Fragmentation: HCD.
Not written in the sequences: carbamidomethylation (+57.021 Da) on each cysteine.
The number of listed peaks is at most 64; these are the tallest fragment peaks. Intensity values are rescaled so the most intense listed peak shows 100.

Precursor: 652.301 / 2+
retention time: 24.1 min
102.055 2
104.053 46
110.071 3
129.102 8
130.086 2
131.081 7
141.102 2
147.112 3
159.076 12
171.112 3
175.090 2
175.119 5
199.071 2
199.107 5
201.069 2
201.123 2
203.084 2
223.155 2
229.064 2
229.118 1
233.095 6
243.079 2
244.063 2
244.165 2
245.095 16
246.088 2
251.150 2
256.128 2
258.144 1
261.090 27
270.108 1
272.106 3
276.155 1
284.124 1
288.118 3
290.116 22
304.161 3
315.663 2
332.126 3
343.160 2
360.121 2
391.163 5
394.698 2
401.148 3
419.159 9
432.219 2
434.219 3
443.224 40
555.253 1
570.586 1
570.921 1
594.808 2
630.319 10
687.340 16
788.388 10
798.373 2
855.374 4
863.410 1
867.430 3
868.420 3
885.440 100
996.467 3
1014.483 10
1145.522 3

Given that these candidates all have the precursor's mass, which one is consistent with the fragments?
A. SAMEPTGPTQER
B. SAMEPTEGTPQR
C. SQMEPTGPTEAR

Chosen: A (SAMEPTGPTQER). How many b and y ions does each candidate match? 14 for A, 11 for B and 3 for C.

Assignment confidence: 99%
Marked peaks: [(175.119, "y1"), (304.161, "y2"), (432.219, "y3"), (630.319, "y5"), (687.340, "y6"), (788.388, "y7"), (394.698, "y7++"), (885.440, "y8"), (443.224, "y8++"), (1014.483, "y9"), (1145.522, "y10"), (159.076, "b2"), (290.116, "b3"), (419.159, "b4"), (867.430, "y8-H2O"), (868.420, "y8-NH3"), (434.219, "y8-H2O++"), (996.467, "y9-H2O"), (272.106, "b3-H2O"), (401.148, "b4-H2O"), (131.081, "a2"), (391.163, "a4"), (171.112, "int. PT-CO"), (175.090, "int. AM-CO"), (199.107, "int. PT"), (203.084, "int. AM"), (233.095, "int. ME-CO"), (243.079, "int. ME-H2O"), (256.128, "int. PTG"), (261.090, "int. ME"), (332.126, "int. AME"), (102.055, "immonium E"), (104.053, "immonium M")]